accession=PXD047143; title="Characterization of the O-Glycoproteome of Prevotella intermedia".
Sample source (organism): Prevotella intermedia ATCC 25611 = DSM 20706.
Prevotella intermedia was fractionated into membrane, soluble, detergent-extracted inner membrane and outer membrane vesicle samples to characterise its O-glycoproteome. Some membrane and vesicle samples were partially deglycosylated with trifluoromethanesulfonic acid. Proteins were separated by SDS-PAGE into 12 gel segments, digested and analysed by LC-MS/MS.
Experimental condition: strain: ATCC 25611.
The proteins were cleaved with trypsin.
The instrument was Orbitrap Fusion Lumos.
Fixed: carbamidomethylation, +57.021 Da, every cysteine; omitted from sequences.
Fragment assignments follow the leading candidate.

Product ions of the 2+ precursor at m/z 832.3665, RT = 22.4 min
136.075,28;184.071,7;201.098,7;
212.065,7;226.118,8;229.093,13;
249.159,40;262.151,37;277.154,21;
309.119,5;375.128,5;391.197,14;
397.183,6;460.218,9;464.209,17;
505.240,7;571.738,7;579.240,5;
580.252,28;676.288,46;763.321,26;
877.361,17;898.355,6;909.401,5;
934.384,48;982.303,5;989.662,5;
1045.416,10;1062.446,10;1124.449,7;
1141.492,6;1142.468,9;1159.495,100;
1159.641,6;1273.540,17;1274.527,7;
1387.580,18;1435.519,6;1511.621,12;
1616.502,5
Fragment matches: 262.151 [y(2) +SR]; 464.209 [y(4) +SD]; 579.240 [y(5) +D]; 676.288 [y(6) +P]; 763.321 [y(7) +S]; 877.361 [y(8) +N]; 934.384 [y(9) +G]; 1062.446 [y(10) +Q]; 1159.495 [y(11) +P]; 580.252 [y(11)++]; 1273.540 [y(12) +N]; 1387.580 [y(13) +N]; 277.154 [b(2) +YI]; 391.197 [b(3) +N]; 505.240 [b(4) +N]; 1045.416 [y(10)-NH3]; 1141.492 [y(11)-H2O]; 1142.468 [y(11)-NH3]; 571.738 [y(11)-NH3++]; 249.159 [a(2)]; 201.098 [internal-NN-CO]; 226.118 [internal-PQ]; 229.093 [internal-NN]; 397.183 [internal-NPQG]; 136.075 [Imm-Y]
Match: YINNPQGNSPDSDSR
Match confidence: 0.99
Bond coverage: 11 of 14; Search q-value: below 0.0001; Neutral mass: 1662.718 Da; Stretches of unproven order: Y1-I2, S12-D13, S14-R15